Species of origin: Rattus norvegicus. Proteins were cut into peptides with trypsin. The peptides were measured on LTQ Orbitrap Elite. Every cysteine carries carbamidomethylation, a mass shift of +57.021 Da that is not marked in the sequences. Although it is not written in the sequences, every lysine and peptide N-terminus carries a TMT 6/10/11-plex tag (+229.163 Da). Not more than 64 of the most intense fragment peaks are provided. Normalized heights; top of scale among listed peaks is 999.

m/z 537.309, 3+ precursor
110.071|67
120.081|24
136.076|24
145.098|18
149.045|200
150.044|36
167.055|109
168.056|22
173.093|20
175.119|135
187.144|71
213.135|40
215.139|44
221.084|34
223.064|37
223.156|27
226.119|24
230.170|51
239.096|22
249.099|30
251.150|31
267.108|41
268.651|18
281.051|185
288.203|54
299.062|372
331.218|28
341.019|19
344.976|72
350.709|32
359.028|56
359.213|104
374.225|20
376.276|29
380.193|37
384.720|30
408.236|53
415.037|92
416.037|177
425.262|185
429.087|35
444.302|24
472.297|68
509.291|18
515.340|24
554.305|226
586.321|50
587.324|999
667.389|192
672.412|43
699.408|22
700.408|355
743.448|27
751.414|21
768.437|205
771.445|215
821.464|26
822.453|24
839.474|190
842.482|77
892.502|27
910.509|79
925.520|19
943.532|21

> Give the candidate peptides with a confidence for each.
EIDIAATLEHLR
Confidence: almost certain, 99%
Lower-ranked matches: nothing close

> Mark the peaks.
110.071: H immonium; 145.098: int AT-CO; 173.093: int AT; 175.119: y1; 187.144: int TL-CO; 213.135: y3^2; 215.139: int TL; 223.156: int HL-CO; 230.170: tag ion; 249.099: int EH-H2O; 251.150: int HL; 267.108: int EH; 268.651: y4-H2O^2; 288.203: y2; 331.218: a1; 359.213: b1; 380.193: int LEH; 384.720: y6^2; 408.236: y3-NH3; 425.262: y3; 444.302: a2; 472.297: b2; 554.305: y4; 587.324: b3; 667.389: y5; 672.412: a4; 700.408: b4; 743.448: a5; 751.414: y6-NH3; 768.437: y6; 771.445: b5; 821.464: y7-H2O; 822.453: y7-NH3; 839.474: y7; 842.482: b6; 892.502: y8-H2O; 910.509: y8; 925.520: b7-H2O; 943.532: b7